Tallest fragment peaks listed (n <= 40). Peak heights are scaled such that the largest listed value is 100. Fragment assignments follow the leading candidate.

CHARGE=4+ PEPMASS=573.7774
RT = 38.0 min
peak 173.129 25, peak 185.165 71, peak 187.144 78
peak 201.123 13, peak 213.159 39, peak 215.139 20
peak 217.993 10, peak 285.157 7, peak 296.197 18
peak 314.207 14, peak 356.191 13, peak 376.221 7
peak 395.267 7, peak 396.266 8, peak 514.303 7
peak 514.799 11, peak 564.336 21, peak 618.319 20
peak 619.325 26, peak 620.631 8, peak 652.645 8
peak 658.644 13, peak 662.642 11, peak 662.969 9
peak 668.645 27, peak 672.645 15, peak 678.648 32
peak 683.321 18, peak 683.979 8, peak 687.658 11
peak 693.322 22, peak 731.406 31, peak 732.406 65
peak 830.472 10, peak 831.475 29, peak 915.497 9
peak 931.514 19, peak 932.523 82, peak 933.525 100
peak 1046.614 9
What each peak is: no assignments
Best hit: no peptide assigned

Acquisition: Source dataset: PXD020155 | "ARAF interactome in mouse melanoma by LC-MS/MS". Organism: Mus musculus. The protein sample was treated with trypsin for digestion. Acquired on Q Exactive HF-X with HCD.